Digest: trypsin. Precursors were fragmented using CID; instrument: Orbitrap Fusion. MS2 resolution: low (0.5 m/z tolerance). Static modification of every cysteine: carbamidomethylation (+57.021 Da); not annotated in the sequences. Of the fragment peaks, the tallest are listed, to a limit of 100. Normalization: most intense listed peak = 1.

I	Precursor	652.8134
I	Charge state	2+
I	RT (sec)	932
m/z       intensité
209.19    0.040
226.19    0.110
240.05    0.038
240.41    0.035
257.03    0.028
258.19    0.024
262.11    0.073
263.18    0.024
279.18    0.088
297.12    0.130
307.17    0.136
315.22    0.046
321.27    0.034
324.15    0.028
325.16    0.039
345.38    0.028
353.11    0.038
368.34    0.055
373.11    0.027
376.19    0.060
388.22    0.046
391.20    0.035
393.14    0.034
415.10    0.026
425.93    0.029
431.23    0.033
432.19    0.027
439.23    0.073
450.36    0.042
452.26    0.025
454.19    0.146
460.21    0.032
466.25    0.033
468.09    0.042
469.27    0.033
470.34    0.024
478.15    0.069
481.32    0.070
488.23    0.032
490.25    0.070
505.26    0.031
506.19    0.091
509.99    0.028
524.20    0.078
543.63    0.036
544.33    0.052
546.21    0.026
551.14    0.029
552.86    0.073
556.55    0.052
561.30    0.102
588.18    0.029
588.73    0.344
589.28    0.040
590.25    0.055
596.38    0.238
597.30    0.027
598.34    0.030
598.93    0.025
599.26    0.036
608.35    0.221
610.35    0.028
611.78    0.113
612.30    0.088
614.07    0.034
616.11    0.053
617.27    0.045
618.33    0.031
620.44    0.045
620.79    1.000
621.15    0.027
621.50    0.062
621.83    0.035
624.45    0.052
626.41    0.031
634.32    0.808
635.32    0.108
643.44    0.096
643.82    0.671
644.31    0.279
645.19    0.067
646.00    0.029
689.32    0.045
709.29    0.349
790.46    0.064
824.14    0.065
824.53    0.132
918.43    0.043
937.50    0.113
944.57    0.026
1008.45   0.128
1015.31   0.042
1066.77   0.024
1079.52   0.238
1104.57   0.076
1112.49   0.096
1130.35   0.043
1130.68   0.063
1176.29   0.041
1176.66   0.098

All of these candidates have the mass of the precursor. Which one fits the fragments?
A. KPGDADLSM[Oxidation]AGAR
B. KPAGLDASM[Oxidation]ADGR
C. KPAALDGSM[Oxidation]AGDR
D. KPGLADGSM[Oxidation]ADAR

Option C: KPAALDGSM[Oxidation]AGDR.

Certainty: 99%
Assigned peaks: 634.32 y6-H2O, 643.82 p-H2O^2, 709.29 y7, 588.73 y12^2, 1079.52 y11, 596.38 b6, 824.53 y8, 297.12 b3, 1008.45 y10, 937.50 y9, 226.19 b2, 1176.66 y12, 1112.49 b12-H2O, 279.18 b3-H2O, 481.32 b5, 1130.68 b12, 368.34 b4, 209.19 b2-NH3, 597.30 b6 isotope